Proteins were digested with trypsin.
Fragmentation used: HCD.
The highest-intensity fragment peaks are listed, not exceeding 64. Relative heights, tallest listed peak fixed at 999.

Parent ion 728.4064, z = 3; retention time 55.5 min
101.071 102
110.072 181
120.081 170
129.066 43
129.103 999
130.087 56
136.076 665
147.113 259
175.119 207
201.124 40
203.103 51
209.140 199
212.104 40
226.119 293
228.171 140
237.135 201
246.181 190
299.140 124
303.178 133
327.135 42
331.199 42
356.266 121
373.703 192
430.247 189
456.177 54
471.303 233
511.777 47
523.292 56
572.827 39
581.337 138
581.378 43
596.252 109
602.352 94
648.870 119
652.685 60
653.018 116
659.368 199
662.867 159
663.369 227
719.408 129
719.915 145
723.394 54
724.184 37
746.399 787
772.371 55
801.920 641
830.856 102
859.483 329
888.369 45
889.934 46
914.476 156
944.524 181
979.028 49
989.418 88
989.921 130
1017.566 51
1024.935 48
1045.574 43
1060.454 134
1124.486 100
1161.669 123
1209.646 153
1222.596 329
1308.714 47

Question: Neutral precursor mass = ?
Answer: The expression (m/z − 1.00728) × 3 evaluates to 2182.197 Da.

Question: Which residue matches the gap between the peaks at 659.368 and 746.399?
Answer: The gap equals 87.031 and corresponds to serine (S), which has a residue mass of 87.032.

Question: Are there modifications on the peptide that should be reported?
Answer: No, none to report.

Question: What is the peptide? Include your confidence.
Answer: KVKPQPPLSDAYLSGMPAKR, very strong, 99%

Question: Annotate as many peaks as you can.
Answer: 175.119 y1, 471.303 y4, 659.368 y6, 746.399 y7, 373.703 y7++, 859.483 y8, 430.247 y8++, 511.777 y9++, 801.920 y15++, 914.476 y17++, 652.685 y18+++, 228.171 b2, 356.266 b3, 581.378 b5, 1161.669 b11, 581.337 b11++, 662.867 b12++, 719.408 b13++, 572.827 b11-NH3++, 201.124 int LS, 226.119 int PQ, 101.071 imm. Q, 136.076 imm. Y, 653.018 y18+++ isotope, 663.369 b12++ isotope, 719.915 b13++ isotope